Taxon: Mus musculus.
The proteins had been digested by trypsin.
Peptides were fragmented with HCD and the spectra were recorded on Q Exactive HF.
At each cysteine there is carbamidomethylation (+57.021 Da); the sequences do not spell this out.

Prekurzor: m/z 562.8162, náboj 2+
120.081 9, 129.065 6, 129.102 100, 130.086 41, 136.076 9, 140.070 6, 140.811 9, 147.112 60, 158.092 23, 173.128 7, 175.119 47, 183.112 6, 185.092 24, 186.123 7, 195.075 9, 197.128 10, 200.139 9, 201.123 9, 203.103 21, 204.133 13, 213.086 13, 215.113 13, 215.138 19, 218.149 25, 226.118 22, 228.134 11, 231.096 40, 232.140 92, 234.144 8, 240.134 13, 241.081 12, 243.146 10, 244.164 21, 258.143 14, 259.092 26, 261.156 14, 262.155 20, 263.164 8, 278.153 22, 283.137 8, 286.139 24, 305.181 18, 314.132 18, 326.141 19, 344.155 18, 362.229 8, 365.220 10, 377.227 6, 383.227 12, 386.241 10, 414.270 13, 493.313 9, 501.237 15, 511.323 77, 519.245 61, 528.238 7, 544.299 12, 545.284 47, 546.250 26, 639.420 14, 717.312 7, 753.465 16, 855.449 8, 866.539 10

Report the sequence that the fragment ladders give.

A neutral mass of 1123.618 Da follows from the precursor at m/z 562.8162 with charge 2+.

Here is the y series, read from the C-terminus and starting from water plus a proton (19.018):
y1 147.112: +128.094 = K
y2 218.149: +71.037 = A
y4 414.270: +196.121 = a gap (could be P + V, in either order)
y5 511.323: +97.053 = P
y6 639.420: +128.097 = K
y7 753.465: +114.045 = N
y8 866.539: +113.074 = L/I
From the final y ion to the full peptide (MH+): 258.09 = tentatively E + E

Result: <258.09>LNKP<196.121>AK, incomplete where a mass is shown. Mass does not tell L from I, so L stands for either.

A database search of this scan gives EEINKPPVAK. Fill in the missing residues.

- EE: calculated 258.085, observed 258.09
- PV: calculated 196.121, observed 196.121
Total: 1123.624 Da calculated, 1123.618 Da from the precursor.

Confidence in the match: confident
Fragment matches:
y1-H2O 129.10
y1-NH3 130.09
y1 147.11
y2-H2O 200.14
y2-NH3 201.12
y2 218.15
a2 231.10
b2-H2O 241.08
b2 259.09
int. PPVA 365.22
y4 414.27
y5 511.32
y6 639.42
y7 753.47
y8 866.54